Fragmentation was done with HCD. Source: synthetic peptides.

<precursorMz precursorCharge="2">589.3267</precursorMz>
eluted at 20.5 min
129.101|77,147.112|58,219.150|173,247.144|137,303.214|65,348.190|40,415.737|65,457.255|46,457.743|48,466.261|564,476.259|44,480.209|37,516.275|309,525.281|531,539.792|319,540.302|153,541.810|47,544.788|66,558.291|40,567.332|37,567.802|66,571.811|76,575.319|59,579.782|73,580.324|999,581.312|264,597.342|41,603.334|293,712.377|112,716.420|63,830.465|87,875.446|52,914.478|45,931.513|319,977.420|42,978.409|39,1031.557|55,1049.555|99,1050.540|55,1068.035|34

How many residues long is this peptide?
Its length is 9 residues.

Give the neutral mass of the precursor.
(m/z − 1.00728) × 2 = 1176.639 Da.

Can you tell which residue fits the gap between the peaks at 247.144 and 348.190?
The separation is 101.046, consistent with threonine (T) at residue mass 101.048.

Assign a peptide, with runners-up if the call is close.
VFTNLHYRK [99%]

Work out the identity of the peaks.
{"y(1)": 147.112, "y(2)": 303.214, "y(4)": 603.334, "y(5)": 716.420, "y(6)": 830.465, "y(6)²⁺": 415.737, "y(7)": 931.513, "y(7)²⁺": 466.261, "y(8)²⁺": 539.792, "b(2)": 247.144, "b(3)": 348.190, "b(5)": 575.319, "b(6)": 712.377, "b(7)": 875.446, "b(8)": 1031.557, "b(8)²⁺": 516.275, "y(1)-H2O": 129.101, "y(7)-NH3": 914.478, "y(7)-H2O²⁺": 457.255, "y(7)-NH3²⁺": 457.743, "b(5)-NH3": 558.291, "a(2)": 219.150, "p-H2O²⁺": 580.324}

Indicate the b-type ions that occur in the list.
b2, b3, b5, b6, b7 and b8.